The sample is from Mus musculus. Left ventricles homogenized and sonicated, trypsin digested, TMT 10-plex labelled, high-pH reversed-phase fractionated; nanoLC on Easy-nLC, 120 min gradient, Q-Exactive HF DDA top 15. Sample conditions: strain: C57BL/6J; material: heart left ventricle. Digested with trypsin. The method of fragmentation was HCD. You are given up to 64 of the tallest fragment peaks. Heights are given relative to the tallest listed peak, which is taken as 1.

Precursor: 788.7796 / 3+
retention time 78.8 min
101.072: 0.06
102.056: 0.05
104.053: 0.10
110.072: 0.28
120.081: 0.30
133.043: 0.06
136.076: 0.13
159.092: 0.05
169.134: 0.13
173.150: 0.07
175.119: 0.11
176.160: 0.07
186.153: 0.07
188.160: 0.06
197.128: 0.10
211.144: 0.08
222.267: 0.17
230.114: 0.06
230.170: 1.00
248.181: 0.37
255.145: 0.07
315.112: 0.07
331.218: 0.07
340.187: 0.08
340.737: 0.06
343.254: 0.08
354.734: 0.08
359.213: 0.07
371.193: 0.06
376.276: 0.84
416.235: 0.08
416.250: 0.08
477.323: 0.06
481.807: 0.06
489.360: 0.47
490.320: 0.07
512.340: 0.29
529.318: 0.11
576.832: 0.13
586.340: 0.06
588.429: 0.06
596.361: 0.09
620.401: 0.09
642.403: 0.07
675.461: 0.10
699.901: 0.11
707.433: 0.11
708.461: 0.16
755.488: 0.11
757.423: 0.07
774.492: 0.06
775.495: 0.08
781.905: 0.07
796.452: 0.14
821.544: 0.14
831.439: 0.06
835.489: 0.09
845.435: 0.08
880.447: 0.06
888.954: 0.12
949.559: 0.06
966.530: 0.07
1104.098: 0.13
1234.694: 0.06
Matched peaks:
376.276,y1 +K[TMT6plex]
489.360,y2 +L
588.429,y3 +V
675.461,y4 +S
835.489,y5 +C[Carbamidomethyl]
966.530,y6 +M
359.213,b1 +[TMT6plex]-E
586.340,b3 +LN
576.832,b8++
699.901,b10++ +VF
845.435,b12++ +MC[Carbamidomethyl]
888.954,b13++ +S
796.452,b5-NH3
1234.694,b9-NH3
880.447,b13-NH3++
331.218,a1
340.187,int PLE
102.056,imm E
104.053,imm M
120.081,imm F
133.043,imm C(cam)
230.170,intact tag
First choice: [TMT6plex]-ELNARPLEVFMC[Carbamidomethyl]SVLK[TMT6plex]
P(correct): 0.99
Modified residues: a TMT 6/10/11-plex tag on the N-terminus, carbamidomethylation on C12 and a TMT 6/10/11-plex tag on K16
Monoisotopic mass: 2363.3111 Da
Error: +2.5 ppm
Cleavages seen: 9 of 15
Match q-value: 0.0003
Species: Mus musculus
Measured neutral mass: 2363.317 Da
Residues the ladder does not order: L2-N3, A4-E8, V9-F10